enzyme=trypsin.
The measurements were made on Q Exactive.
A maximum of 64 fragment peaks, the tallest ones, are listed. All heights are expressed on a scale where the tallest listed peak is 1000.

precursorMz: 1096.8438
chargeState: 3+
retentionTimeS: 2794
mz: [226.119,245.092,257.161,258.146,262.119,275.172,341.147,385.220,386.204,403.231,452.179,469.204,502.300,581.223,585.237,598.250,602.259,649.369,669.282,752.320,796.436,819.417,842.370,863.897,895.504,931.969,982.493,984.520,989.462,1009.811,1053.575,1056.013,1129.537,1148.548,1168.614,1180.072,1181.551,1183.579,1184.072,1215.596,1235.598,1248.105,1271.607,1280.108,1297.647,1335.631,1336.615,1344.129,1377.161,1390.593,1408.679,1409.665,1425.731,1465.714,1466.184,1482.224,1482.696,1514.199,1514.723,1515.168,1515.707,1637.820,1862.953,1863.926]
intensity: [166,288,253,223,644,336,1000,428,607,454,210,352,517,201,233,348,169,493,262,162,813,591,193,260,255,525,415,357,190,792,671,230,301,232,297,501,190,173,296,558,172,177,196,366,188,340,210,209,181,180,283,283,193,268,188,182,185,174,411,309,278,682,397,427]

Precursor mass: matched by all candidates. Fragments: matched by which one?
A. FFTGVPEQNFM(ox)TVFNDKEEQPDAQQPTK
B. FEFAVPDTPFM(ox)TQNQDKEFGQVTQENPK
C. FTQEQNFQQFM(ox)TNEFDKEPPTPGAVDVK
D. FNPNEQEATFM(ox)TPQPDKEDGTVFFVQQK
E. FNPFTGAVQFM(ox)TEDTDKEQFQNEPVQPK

Which one? D, FNPNEQEATFM(ox)TPQPDKEDGTVFFVQQK.

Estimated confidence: 99%
Annotated peaks: internal PQ at 226.119, b2-NH3 at 245.092, y2-H2O at 257.161, y2-NH3 at 258.146, b2 at 262.119, y2 at 275.172, internal PNE at 341.147, y3-H2O at 385.220, y3-NH3 at 386.204, y3 at 403.231, internal PNEQ at 469.204, y4 at 502.300, b5-NH3 at 585.237, internal PNEQE at 598.250, b5 at 602.259, y5 at 649.369, internal PNEQEA at 669.282, y6 at 796.436, y14(2+) at 819.417, y7 at 895.504, y16(2+) at 931.969, y17(2+) at 982.493, y26(3+) at 1009.811, y9 at 1053.575, y18(2+) at 1056.013, y19(2+) at 1129.537, y10 at 1168.614, y20(2+) at 1180.072, y21(2+) at 1215.596, y22-CH4SO(2+) at 1248.105, y22-NH3(2+) at 1271.607, y22(2+) at 1280.108, y11 at 1297.647, y23-NH3(2+) at 1335.631, y23(2+) at 1344.129, y24(2+) at 1408.679, y12 at 1425.731, y26(2+) at 1514.199, y14 at 1637.820, y16 at 1862.953